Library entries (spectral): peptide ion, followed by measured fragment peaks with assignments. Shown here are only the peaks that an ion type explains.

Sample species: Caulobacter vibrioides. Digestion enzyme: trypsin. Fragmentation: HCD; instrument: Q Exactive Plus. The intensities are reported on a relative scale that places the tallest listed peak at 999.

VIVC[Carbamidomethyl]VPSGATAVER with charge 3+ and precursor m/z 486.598
175.12, 527 (y1)
185.16, 999 (a2)
195.15, 124 (b2-H2O)
213.16, 495 (b2)
232.11, 370 (internal-VC[Carbamidomethyl]-CO)
260.11, 526 (internal-VC[Carbamidomethyl])
359.17, 96 (internal-VC[Carbamidomethyl]V)
403.23, 332 (y3)
474.27, 425 (y4)
575.31, 332 (y5)
703.37, 165 (y7)
790.41, 163 (y8)
869.45, 411 (y9-H2O)
887.45, 149 (y9)
Confidence: high

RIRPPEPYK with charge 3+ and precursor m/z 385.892
70.07, 870 (Imm-P)
84.08, 999 (Imm-K-NH3)
86.10, 119 (Imm-L/I)
112.09, 29 (Imm-R-NH3)
129.10, 519 (y1-H2O)
130.09, 518 (y1-NH3)
136.08, 212 (Imm-Y)
147.11, 191 (y1)
213.65, 33 (b3(2+))
253.66, 58 (b4-NH3(2+))
310.71, 31 (b5(2+))
375.22, 606 (b6(2+))
407.23, 39 (y3)
409.27, 108 (b3-NH3)
423.75, 293 (b7(2+))
505.28, 216 (b8(2+))
732.42, 33 (b6-NH3)
Confidence: high